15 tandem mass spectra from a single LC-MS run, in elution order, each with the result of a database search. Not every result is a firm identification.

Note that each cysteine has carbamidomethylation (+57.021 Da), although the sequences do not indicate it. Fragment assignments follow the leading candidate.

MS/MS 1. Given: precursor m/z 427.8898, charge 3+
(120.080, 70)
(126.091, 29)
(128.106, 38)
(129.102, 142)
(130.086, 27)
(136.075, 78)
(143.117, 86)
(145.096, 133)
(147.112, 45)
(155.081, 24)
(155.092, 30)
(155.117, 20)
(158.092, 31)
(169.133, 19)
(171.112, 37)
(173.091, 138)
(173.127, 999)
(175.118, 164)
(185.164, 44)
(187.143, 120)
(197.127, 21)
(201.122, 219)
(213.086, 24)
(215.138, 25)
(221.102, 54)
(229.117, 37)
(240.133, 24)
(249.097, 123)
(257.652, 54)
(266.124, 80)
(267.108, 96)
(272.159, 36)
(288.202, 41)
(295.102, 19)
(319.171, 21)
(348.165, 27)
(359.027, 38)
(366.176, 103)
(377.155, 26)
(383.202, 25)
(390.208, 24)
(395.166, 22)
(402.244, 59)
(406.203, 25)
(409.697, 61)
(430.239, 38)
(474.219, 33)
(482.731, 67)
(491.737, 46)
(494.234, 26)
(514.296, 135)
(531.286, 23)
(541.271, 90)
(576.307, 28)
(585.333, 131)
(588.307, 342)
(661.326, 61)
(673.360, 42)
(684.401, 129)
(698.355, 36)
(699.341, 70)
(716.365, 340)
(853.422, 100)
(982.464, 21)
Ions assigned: 175.118 (y1) | 288.202 (y2) | 402.244 (y3) | 531.286 (y4) | 588.307 (y5) | 716.365 (y6) | 853.422 (y7) | 982.464 (y8) | 491.737 (y8++) | 541.271 (y9++) | 201.122 (b2) | 158.092 (y1-NH3) | 698.355 (y6-H2O) | 699.341 (y6-NH3) | 482.731 (y8-H2O++) | 173.127 (a2) | 229.117 (int(VE)) | 249.097 (int(EH-H2O)) | 266.124 (int(HQ)) | 267.108 (int(EH)) | 348.165 (int(VEH-H2O)) | 366.176 (int(VEH)) | 377.155 (int(EHQ-H2O)) | 395.166 (int(EHQ)) | 494.234 (int(VEHQ))
Top candidate: SLVEHQGENLR
Conf.: almost certain
Also possible: none found
Modifications: none | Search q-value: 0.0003 | Measured neutral mass: 1280.648 Da

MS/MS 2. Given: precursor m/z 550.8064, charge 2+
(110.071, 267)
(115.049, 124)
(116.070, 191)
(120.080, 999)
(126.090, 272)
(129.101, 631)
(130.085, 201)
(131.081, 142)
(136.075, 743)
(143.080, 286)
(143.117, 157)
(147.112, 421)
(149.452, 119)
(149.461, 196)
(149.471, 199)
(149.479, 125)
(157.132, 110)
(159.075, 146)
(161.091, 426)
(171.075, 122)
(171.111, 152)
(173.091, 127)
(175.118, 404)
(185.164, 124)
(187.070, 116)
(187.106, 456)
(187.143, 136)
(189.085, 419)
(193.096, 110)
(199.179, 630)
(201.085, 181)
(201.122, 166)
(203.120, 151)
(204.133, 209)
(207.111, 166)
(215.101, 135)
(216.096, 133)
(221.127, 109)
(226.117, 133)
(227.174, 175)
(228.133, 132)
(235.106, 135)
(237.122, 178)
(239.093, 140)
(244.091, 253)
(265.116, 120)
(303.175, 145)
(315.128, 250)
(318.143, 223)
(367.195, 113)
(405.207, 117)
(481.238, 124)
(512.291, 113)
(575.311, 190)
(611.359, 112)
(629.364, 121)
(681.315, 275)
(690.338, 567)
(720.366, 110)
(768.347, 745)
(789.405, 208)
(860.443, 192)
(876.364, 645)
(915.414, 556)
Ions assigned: 175.118 (y1) | 629.364 (y6) | 226.117 (b2-H2O)
Top candidate: DKDIQIVGGR
Conf.: about even
Also possible: none found
Measured neutral mass: 1099.598 Da

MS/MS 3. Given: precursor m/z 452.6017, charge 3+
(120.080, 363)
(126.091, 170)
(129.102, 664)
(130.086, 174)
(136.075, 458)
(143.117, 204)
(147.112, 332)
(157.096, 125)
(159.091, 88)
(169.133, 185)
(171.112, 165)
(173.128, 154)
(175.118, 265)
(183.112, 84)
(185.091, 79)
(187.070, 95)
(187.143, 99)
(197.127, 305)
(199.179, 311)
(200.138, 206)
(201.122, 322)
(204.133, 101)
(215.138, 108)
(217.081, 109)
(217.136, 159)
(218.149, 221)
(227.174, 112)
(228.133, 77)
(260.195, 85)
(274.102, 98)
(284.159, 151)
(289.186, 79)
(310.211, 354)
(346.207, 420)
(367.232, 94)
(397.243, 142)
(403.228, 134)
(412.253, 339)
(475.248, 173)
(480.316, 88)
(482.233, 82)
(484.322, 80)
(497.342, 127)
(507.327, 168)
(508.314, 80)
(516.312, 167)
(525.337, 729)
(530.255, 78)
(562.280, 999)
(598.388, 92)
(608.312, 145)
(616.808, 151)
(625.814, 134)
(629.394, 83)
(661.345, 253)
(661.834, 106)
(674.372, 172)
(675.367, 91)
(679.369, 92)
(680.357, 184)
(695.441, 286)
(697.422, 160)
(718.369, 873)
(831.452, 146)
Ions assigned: 147.112 (y1) | 218.149 (y2) | 289.186 (y3) | 346.207 (y4) | 475.248 (y5) | 562.280 (y6) | 661.345 (y7) | 718.369 (y8) | 831.452 (y9) | 157.096 (b3++) | 412.253 (b4) | 525.337 (b5) | 695.441 (b7) | 129.102 (y1-H2O) | 130.086 (y1-NH3) | 200.138 (y2-H2O) | 201.122 (y2-NH3) | 507.327 (b5-H2O) | 508.314 (b5-NH3) | 497.342 (a5) | 143.117 (int(LG-CO)) | 169.133 (int(PV-CO)) | 171.112 (int(LG)) | 185.091 (int(SP)) | 187.070 (int(EG)) | 197.127 (int(PV)) | 199.179 (int(IL-CO)) | 217.081 (int(SE)) | 227.174 (int(IL)) | 274.102 (int(SEG)) | 284.159 (int(SPV)) | 310.211 (int(PVI)) | 397.243 (int(SPVI)) | 480.316 (int(PVILG))
Top candidate: KSPVILGVSEGAAK
Conf.: almost certain
Also possible: none found
Modifications: none | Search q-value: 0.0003 | Measured neutral mass: 1354.783 Da

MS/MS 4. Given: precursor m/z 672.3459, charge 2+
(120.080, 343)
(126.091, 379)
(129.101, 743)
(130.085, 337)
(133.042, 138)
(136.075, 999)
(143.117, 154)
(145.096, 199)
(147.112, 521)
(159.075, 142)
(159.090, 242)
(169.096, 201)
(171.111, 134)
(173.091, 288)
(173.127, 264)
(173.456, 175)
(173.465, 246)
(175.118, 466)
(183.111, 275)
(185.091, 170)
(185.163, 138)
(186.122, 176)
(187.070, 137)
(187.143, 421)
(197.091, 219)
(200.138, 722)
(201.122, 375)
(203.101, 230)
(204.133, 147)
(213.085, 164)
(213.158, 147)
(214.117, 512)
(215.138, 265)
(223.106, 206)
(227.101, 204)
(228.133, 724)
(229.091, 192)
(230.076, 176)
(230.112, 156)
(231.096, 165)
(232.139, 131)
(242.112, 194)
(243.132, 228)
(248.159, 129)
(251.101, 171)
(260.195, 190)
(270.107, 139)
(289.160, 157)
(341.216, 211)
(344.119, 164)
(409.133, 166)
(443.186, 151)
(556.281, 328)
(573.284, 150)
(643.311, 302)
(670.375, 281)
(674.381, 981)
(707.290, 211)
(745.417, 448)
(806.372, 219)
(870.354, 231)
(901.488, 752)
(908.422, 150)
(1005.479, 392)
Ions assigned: 147.112 (y1) | 260.195 (y2) | 901.488 (y8) | 214.117 (b2) | 443.186 (b4) | 129.101 (y1-H2O) | 130.085 (y1-NH3) | 197.091 (b2-NH3) | 186.122 (a2)
Top candidate: VNNDPETSNLLK
Conf.: highly likely
Also possible: none found
Modifications: none | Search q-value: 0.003 | Measured neutral mass: 1342.677 Da

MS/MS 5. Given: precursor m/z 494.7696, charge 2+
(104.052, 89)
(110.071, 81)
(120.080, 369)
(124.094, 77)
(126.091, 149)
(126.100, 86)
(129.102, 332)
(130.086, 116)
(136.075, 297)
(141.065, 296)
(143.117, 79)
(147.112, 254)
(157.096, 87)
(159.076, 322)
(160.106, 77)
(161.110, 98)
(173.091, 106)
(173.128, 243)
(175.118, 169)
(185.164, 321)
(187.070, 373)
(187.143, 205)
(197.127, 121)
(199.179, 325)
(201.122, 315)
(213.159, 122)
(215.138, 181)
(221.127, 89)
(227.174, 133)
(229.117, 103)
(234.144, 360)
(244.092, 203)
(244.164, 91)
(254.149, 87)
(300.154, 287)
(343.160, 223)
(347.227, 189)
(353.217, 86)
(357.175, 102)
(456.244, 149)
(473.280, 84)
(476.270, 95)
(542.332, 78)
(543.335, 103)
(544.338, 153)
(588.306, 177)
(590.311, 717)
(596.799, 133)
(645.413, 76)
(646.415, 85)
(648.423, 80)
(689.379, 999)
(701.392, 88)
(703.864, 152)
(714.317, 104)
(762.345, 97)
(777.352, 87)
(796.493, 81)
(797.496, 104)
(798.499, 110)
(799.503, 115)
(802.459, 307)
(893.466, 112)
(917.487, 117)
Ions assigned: 147.112 (y1) | 234.144 (y2) | 347.227 (y3) | 476.270 (y4) | 590.311 (y5) | 689.379 (y6) | 802.459 (y7) | 917.487 (y8) | 187.070 (b2) | 300.154 (b3) | 129.102 (y1-H2O) | 130.086 (y1-NH3) | 159.076 (a2) | 343.160 (int(VNE)) | 357.175 (int(NEI)) | 456.244 (int(IVNE))
Top candidate: ADIVNEISK
Conf.: almost certain
Also possible: none found
Modifications: none | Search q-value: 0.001 | Measured neutral mass: 987.525 Da

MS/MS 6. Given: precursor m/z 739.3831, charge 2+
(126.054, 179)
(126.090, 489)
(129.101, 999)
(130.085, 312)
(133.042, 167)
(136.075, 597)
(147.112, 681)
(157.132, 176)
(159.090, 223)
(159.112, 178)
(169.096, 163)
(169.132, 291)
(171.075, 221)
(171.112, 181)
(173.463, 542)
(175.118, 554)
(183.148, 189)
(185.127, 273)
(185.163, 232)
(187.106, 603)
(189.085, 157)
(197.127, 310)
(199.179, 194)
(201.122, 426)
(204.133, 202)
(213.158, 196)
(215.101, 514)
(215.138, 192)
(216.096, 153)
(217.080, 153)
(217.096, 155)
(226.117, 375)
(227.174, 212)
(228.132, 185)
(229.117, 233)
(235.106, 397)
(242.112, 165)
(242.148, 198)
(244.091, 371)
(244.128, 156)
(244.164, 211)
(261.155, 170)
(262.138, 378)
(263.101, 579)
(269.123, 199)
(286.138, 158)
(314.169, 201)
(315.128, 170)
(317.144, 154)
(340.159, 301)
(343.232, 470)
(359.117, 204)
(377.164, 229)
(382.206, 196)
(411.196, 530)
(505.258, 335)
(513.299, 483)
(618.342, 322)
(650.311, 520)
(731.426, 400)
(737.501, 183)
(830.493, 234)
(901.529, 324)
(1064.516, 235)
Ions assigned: 147.112 (y1) | 262.138 (y2) | 377.164 (y3) | 505.258 (y4) | 618.342 (y5) | 731.426 (y6) | 830.493 (y7) | 901.529 (y8) | 263.101 (b2) | 129.101 (y1-H2O) | 130.085 (y1-NH3) | 244.128 (y2-H2O) | 235.106 (a2) | 242.148 (int(AAV)) | 315.128 (int(ENA)) | 359.117 (int(DEN))
Top candidate: FDENAAVIIKDDK
Conf.: almost certain
Also possible: none found
Modifications: none | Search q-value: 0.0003 | Measured neutral mass: 1476.752 Da

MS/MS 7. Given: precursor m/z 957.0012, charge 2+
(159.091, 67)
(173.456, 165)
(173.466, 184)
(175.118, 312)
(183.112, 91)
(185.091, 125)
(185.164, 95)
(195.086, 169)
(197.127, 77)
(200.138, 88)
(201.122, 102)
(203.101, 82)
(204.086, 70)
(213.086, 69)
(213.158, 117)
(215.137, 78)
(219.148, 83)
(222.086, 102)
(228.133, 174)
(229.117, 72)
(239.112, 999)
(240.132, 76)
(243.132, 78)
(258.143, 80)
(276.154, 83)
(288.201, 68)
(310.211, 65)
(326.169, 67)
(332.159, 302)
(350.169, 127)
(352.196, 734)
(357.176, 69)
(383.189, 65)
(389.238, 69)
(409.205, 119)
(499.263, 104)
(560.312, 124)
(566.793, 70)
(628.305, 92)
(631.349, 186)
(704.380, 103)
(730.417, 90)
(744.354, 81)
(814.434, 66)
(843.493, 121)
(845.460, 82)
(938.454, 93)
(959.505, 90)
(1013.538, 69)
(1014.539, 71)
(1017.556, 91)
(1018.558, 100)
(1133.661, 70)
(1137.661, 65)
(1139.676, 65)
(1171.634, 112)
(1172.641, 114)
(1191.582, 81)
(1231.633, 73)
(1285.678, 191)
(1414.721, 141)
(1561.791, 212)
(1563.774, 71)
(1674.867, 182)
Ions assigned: 175.118 (y1) | 560.312 (y5) | 631.349 (y6) | 730.417 (y7) | 843.493 (y8) | 1171.634 (y12) | 1285.678 (y13) | 1414.721 (y14) | 1561.791 (y15) | 1674.867 (y16) | 239.112 (b2) | 352.196 (b3) | 499.263 (b4) | 628.305 (b5) | 183.112 (int(TV-H2O)) | 185.164 (int(LV-CO)) | 201.122 (int(TV)) | 213.158 (int(LV)) | 228.133 (int(VAG)) | 229.117 (int(DL)) | 1172.641 (y12 13C)
Top candidate: THLFENGGVDLVAGQTVR
Conf.: almost certain
Also possible: none found
Modifications: none | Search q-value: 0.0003 | Measured neutral mass: 1911.988 Da

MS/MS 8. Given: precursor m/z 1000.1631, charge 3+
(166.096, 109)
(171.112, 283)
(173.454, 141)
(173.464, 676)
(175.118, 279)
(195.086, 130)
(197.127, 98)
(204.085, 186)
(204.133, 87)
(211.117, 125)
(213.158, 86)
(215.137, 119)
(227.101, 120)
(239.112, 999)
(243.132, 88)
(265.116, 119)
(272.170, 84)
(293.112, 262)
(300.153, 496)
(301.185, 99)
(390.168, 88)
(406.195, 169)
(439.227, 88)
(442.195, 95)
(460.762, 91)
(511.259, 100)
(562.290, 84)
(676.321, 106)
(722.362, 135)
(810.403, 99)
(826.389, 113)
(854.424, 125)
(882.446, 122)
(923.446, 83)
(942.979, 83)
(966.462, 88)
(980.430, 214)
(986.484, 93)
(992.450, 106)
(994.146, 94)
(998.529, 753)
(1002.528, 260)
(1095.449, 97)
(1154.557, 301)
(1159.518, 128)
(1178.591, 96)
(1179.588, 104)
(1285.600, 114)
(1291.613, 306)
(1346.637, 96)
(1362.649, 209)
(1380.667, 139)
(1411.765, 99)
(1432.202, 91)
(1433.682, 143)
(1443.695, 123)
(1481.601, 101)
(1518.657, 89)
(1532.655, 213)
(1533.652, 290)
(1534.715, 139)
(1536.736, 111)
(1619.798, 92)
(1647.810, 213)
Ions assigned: 175.118 (y1) | 439.227 (y3) | 1154.557 (y9) | 1291.613 (y10) | 1362.649 (y11) | 1433.682 (y12) | 1534.715 (y13) | 1647.810 (y14) | 1380.667 (y25++) | 239.112 (b2) | 826.389 (b8) | 676.321 (b13++) | 854.424 (b17++) | 211.117 (a2) | 994.146 (parent-H2O+++)
Top candidate: HTCGGSLITTSHVLTAAHCINTNLTYR
Conf.: highly likely
Also possible: none found
Modifications: only the fixed ones | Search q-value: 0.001 | Measured neutral mass: 2997.467 Da

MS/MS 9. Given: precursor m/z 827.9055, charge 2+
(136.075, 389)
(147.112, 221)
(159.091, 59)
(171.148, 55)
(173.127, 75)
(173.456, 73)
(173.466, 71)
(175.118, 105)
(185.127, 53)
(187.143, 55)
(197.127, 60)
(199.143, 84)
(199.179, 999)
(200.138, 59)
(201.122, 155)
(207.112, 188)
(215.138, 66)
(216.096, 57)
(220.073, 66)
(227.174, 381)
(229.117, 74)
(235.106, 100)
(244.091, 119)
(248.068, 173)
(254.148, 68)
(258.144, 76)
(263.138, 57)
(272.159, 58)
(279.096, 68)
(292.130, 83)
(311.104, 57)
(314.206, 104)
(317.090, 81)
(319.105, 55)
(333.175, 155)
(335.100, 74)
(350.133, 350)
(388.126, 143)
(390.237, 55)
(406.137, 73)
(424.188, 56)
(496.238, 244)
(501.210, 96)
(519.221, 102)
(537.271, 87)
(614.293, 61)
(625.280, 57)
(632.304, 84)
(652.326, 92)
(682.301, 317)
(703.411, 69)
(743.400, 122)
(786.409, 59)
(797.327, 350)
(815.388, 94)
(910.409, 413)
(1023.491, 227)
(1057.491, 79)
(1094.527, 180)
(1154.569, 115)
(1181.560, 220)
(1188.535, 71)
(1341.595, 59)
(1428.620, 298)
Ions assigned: 147.112 (y1) | 333.175 (y3) | 496.238 (y4) | 625.280 (y5) | 682.301 (y6) | 797.327 (y7) | 910.409 (y8) | 1023.491 (y9) | 1094.527 (y10) | 1181.560 (y11) | 1341.595 (y12) | 1428.620 (y13) | 227.174 (b2) | 314.206 (b3) | 632.304 (b6) | 258.144 (y2-H2O) | 614.293 (b6-H2O) | 199.179 (a2) | 173.127 (int(IS-CO)) | 185.127 (int(AL)) | 201.122 (int(IS)) | 220.073 (int(SC-CO)) | 229.117 (int(LD)) | 248.068 (int(SC)) | 254.148 (int(SAL-H2O)) | 272.159 (int(SAL)) | 317.090 (int(SCS-H2O)) | 319.105 (int(CSA)) | 335.100 (int(SCS)) | 350.133 (int(GEY)) | 406.137 (int(SCSA)) | 136.075 (immonium Y)
Top candidate: LISCSALLDGEYGEK
Conf.: almost certain
Also possible: none found
Modifications: only the fixed ones | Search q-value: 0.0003 | Measured neutral mass: 1653.796 Da

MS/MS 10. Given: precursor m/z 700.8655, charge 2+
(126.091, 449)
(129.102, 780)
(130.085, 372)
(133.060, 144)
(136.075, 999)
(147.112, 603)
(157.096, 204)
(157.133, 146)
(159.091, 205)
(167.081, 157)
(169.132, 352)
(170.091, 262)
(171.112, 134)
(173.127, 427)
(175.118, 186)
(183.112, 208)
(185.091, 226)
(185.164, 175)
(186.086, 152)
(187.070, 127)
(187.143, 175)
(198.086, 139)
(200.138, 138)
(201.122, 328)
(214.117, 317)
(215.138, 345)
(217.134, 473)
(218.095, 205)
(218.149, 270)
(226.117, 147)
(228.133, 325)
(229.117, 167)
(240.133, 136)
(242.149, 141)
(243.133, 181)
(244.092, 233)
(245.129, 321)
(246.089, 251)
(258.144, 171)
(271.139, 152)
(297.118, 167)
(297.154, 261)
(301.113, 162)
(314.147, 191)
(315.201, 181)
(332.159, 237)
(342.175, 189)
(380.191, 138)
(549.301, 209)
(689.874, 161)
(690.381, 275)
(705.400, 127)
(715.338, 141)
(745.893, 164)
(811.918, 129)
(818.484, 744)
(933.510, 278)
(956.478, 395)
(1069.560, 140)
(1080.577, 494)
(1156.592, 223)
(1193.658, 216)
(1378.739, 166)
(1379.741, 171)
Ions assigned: 147.112 (y1) | 715.338 (y5) | 956.478 (y8) | 1069.560 (y9) | 1156.592 (y10) | 245.129 (b2) | 332.159 (b3) | 129.102 (y1-H2O) | 130.085 (y1-NH3) | 258.144 (y2-NH3) | 314.147 (b3-H2O) | 217.134 (a2) | 242.149 (int(LGA)) | 136.075 (immonium Y)
Top candidate: FPSLGALYNYQK
Conf.: highly likely
Also possible: none found
Modifications: none | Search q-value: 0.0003 | Measured neutral mass: 1399.716 Da

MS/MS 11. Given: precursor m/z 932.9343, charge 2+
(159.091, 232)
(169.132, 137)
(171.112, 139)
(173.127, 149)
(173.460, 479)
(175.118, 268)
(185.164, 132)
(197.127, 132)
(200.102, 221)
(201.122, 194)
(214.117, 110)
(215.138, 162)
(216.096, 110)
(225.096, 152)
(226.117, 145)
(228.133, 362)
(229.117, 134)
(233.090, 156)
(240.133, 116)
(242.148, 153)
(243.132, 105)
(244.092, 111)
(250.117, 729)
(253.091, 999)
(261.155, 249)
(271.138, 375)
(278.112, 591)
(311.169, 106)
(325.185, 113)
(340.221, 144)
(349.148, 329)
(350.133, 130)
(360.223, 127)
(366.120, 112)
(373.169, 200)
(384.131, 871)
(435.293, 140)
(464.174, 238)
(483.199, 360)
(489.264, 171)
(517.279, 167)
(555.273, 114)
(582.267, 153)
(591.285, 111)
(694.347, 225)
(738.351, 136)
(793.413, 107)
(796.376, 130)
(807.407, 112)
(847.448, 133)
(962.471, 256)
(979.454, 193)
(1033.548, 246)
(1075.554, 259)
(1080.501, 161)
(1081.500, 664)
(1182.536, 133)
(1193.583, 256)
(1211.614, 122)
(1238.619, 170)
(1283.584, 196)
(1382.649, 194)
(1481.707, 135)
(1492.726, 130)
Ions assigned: 591.285 (y5) | 738.351 (y6) | 1182.536 (y10) | 1283.584 (y11) | 1382.649 (y12) | 1481.707 (y13) | 253.091 (b2) | 384.131 (b3) | 483.199 (b4) | 582.267 (b5) | 366.120 (b3-H2O) | 225.096 (a2) | 159.091 (immonium W)
Top candidate: DHMVVTSELDFGNSWK
Conf.: highly likely
Also possible: none found
Modifications: none | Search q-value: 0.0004 | Measured neutral mass: 1863.854 Da

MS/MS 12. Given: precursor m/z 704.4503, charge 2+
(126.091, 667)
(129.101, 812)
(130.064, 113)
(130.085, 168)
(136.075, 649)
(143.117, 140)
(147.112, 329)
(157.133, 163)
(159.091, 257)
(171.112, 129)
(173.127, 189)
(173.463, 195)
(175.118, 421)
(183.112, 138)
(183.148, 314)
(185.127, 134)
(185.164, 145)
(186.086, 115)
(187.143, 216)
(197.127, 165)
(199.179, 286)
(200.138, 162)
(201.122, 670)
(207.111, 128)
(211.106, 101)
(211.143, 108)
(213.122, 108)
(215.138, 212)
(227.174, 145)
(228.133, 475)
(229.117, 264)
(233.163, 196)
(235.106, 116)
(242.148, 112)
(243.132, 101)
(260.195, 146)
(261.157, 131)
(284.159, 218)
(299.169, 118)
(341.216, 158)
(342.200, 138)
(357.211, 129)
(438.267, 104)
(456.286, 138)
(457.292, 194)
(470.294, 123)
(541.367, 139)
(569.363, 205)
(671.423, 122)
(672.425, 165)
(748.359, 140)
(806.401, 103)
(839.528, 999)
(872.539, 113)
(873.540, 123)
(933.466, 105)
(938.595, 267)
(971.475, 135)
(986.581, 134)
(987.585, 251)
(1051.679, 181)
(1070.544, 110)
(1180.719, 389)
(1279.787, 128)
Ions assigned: 175.118 (y1) | 839.528 (y7) | 1180.719 (y10) | 1279.787 (y11) | 569.363 (b5) | 211.143 (b2-NH3) | 438.267 (b4-H2O) | 541.367 (a5)
Top candidate: KVDIIPLEVIIR
Conf.: highly likely
Also possible: none found
Modifications: none | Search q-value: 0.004 | Measured neutral mass: 1406.886 Da

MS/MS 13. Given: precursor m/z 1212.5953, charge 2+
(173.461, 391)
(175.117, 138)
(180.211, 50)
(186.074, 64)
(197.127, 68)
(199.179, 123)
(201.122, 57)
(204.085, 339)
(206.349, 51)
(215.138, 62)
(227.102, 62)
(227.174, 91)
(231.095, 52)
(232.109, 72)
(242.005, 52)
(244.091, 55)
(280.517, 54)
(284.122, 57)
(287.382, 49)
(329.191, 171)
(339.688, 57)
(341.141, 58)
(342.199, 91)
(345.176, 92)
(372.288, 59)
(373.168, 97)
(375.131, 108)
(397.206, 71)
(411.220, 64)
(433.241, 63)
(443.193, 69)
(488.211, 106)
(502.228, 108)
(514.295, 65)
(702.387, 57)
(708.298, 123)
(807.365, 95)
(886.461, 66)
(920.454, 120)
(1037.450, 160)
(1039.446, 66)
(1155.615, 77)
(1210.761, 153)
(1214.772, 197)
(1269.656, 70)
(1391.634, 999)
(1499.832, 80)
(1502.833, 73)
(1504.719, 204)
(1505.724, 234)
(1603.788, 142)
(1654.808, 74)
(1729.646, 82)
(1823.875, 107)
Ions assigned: 175.117 (y1) | 329.191 (y3) | 1037.450 (y9) | 1391.634 (y13) | 1504.719 (y14) | 1603.788 (y15) | 1823.875 (y17) | 227.174 (b2) | 342.199 (b3) | 502.228 (b4) | 920.454 (b8) | 199.179 (a2) | 284.122 (int(EGP)) | 375.131 (int(DCV)) | 433.241 (int(GYVI)) | 488.211 (int(IDCV)) | 1505.724 (y14 13C)
Top candidate: LIDCVGYVIPSAVGYETEEGPR
Conf.: highly likely
Also possible: none found
Modifications: only the fixed ones | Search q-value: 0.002 | Measured neutral mass: 2423.176 Da

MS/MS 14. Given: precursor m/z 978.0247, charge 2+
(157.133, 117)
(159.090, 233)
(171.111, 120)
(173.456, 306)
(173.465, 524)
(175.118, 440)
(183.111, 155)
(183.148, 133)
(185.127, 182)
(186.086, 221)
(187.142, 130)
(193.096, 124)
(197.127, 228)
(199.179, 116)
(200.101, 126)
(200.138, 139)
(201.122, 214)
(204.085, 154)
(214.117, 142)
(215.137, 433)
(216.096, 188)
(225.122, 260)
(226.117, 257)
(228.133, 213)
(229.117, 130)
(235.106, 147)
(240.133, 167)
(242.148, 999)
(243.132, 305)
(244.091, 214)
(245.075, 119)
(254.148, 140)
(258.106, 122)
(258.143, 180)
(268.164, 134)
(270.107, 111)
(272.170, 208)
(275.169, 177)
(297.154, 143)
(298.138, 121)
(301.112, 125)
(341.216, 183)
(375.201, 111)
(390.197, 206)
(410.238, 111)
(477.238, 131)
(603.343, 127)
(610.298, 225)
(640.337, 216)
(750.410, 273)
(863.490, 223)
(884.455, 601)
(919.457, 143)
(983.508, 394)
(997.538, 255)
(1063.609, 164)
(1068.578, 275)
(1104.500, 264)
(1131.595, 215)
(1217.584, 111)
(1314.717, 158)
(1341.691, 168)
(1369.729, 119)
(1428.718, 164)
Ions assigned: 275.169 (y2) | 390.197 (y3) | 640.337 (y5) | 884.455 (y7) | 997.538 (y8) | 1068.578 (y9) | 1314.717 (y11) | 242.148 (b2) | 341.216 (b3) | 258.143 (y2-NH3) | 225.122 (b2-NH3) | 301.112 (int(NGE)) | 610.298 (int(PFHLD))
Top candidate: LQVNGEFVALPFHLDQK
Conf.: almost certain
Also possible: none found
Modifications: none | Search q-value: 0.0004 | Measured neutral mass: 1954.035 Da

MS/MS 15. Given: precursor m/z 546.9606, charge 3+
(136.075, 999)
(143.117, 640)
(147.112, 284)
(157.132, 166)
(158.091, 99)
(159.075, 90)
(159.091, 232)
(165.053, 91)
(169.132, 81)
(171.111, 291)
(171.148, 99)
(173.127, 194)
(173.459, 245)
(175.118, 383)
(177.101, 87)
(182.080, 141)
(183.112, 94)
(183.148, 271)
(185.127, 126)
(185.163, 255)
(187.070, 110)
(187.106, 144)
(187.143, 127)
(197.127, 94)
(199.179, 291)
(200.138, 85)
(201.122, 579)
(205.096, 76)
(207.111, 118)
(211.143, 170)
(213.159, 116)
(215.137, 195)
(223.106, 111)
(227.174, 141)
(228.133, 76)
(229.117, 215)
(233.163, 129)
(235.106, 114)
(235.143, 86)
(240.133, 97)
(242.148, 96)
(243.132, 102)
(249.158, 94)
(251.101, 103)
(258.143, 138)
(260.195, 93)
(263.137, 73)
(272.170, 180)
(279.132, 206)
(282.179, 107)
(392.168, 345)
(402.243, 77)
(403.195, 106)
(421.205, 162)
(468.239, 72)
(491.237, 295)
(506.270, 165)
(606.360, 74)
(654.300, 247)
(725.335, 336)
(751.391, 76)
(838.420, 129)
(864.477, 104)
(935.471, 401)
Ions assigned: 175.118 (y1) | 392.168 (y3) | 491.237 (y4) | 654.300 (y5) | 725.335 (y6) | 838.420 (y7) | 935.471 (y8) | 468.239 (y8++) | 171.111 (b2) | 258.143 (b3) | 421.205 (b4) | 158.091 (y1-NH3) | 240.133 (b3-H2O) | 403.195 (b4-H2O) | 143.117 (a2) | 157.132 (int(LA-CO)) | 183.148 (int(IP-CO)) | 185.127 (int(LA)) | 187.106 (int(VS)) | 207.111 (int(AY-CO)) | 211.143 (int(IP)) | 223.106 (int(SY-CO)) | 235.106 (int(AY)) | 235.143 (int(YV-CO)) | 251.101 (int(SY)) | 263.137 (int(YV)) | 282.179 (int(PLA)) | 136.075 (immonium Y)
Top candidate: AVSYIGIPLAYVGCR
Conf.: almost certain
Also possible: none found
Modifications: only the fixed ones | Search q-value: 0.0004 | Measured neutral mass: 1637.860 Da

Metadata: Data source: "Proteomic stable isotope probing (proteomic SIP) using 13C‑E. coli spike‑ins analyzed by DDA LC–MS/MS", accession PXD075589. Experimental condition: organism: mouse gut microbiome with Escherichia coli spike-in; material: feces peptides spiked with E. coli peptides; treatment: 13C-labeled E. coli peptide spike-in; dose: 50 atom% 13C. The proteins had been digested by trypsin. MS/MS on Orbitrap Fusion, fragmentation by HCD.